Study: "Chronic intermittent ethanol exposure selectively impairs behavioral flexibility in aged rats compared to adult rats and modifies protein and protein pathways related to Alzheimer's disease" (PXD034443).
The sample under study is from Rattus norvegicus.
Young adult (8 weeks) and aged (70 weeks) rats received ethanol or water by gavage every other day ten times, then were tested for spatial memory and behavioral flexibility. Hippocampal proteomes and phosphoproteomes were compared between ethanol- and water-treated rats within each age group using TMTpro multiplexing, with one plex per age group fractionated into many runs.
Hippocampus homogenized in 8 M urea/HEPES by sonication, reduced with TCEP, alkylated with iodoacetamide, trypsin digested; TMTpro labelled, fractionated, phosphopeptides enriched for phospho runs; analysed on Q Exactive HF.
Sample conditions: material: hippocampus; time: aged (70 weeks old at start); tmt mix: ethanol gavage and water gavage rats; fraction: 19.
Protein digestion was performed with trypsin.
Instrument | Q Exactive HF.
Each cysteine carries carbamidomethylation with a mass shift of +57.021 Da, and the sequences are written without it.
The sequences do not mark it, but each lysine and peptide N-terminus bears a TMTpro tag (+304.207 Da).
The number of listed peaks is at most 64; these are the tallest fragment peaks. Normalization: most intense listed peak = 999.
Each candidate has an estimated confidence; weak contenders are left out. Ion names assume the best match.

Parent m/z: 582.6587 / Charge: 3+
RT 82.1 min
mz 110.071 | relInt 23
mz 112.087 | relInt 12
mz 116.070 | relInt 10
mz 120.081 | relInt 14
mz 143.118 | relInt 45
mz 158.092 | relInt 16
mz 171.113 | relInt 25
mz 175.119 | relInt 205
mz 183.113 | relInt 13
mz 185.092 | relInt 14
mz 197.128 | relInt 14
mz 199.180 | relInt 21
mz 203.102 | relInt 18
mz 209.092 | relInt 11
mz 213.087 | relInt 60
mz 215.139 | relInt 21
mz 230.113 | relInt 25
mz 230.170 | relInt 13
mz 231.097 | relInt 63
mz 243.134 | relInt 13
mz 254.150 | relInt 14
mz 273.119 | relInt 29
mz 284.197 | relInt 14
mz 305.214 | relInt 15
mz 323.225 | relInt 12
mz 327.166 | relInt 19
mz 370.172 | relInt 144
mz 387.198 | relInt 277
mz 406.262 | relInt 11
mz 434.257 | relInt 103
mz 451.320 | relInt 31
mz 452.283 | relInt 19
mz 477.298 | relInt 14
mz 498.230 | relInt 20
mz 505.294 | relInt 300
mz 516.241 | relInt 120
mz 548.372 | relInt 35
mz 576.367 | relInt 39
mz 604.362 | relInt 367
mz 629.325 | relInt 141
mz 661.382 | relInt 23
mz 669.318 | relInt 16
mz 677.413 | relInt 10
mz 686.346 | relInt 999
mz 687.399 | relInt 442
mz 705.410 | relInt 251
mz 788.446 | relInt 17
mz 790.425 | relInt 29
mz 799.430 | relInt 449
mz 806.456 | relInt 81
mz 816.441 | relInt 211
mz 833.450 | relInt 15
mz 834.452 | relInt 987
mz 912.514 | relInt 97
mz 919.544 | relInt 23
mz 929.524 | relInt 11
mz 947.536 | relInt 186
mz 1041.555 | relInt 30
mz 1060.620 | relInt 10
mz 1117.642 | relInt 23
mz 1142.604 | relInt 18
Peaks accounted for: 686.35 (y6), 834.45 (b5), 799.43 (y7), 687.40 (b4-H2O), 604.36 (b3), 505.29 (b2), 387.20 (y3), 705.41 (b4), 816.44 (b5-H2O), 175.12 (y1), 947.54 (b6), 370.17 (y3-NH3), 629.33 (y5), 516.24 (y4), 434.26 (b1), 912.51 (y8), 806.46 (a5), 231.10 (int TE), 213.09 (int PD), 143.12 (int AV-CO), 576.37 (a3), 1041.56 (y9), 273.12 (y2-NH3), 171.11 (int AV), 919.54 (a6), 1117.64 (b8), 215.14 (int EI-CO), 498.23 (y4-H2O), 203.10 (int TE-CO), 1142.60 (y10), 158.09 (y1-NH3), 669.32 (y6-NH3), 305.21 (cleaved tag), 477.30 (a2), 284.20 (int ILG), 185.09 (int PD-CO), 243.13 (int EI), 112.09 (Imm-R-NH3), 929.52 (b6-H2O), 406.26 (a1), 677.41 (a4), 1060.62 (b7)
Peptide matches:
#1 EAVTEILGIEPDR (99%)
Chemical formula: C70[13C]7H129N17[15N]2O26 | Calculated mass: 1744.9532 Da | Error: +0.6 ppm | Cleavages seen: 11 of 12 | Neutral mass: 1744.954 Da